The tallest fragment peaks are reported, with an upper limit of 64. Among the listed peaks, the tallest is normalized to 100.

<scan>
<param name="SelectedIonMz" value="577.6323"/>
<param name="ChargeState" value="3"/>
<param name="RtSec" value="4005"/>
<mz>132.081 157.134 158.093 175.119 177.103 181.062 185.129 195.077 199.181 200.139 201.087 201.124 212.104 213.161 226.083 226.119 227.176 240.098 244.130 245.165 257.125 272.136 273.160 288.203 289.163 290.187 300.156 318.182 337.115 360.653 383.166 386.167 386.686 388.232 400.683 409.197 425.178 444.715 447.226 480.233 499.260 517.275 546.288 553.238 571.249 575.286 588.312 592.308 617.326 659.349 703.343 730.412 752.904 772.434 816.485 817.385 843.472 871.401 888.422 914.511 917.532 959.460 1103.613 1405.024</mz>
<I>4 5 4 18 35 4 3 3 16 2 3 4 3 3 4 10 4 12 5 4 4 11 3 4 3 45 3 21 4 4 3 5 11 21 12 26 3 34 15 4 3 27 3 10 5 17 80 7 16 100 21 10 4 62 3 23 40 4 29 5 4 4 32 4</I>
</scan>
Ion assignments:
* 659.35 = y6
* 588.31 = y5
* 772.43 = y7
* 290.19 = a2
* 843.47 = y8
* 177.10 = a1
* 888.42 = b7
* 517.28 = y4
* 817.39 = b6
* 388.23 = y3
* 318.18 = b2
* 703.34 = b5
* 175.12 = y1
* 575.29 = b4
* 447.23 = b3
* 272.14 = y2-NH3
* 157.13 = int(AL-CO)
* 914.51 = y9
* 386.17 = int(EQQ)
* 959.46 = b8
* 158.09 = y1-NH3
* 257.13 = int(QQ)
* 871.40 = b7-NH3
* 499.26 = y4-H2O
* 201.09 = int(AE)
* 289.16 = y2
* 185.13 = int(AL)
* 300.16 = int(AEV)
Proposed sequence: [Carbamidomethyl]-FLEQQNAALAAEVNR
Confidence in the match: 65%
Lower-ranked matches: another sequence or form (confidence 35%)
Observed mass: 1729.875 Da

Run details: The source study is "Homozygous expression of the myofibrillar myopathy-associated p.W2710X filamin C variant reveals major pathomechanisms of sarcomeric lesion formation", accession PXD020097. The origin of the sample is Mus musculus. Recorded for this sample: material: soleus muscle fiber sarcoplasm, laser-microdissected; extract: tryptic digest. Proteolysis was carried out with trypsin. MS used: Q Exactive.